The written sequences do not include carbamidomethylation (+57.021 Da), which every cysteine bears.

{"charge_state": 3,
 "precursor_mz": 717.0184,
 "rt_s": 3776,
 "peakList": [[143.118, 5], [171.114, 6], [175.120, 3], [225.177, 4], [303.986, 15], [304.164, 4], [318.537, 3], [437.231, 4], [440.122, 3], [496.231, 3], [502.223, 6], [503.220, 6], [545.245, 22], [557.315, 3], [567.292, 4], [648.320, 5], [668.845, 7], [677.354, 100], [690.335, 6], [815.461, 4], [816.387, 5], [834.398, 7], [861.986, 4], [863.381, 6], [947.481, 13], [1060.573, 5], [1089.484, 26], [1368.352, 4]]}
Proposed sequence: AVGKDDFTLIPEGTNGTEER, 90%
Molecular formula: C91H145N25O35
Monoisotopic mass: 2148.0335 Da
Mass error: -0.1 ppm
Intensity explained: 36%
Cleavages seen: 7 of 19
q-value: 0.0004
From protein: Dihydropyrimidinase-related protein 2b isoform X1 (dpysl2b, A0AC58GKC7)
Residues: 413-432
Residues the ladder does not order: A1-V2, G3-T8, P11-E12, G13-E18
Marked peaks: 175.120 y1, 304.164 y2, 863.381 y8, 1089.484 y10, 545.245 y10++, 171.114 b2, 834.398 b8, 947.481 b9, 1060.573 b10, 816.387 b8-H2O, 143.118 a2

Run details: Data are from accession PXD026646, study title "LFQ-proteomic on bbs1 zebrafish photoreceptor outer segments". Source organism: Danio rerio. The proteins had been digested by trypsin. Spectra were recorded on Q Exactive HF using HCD fragmentation.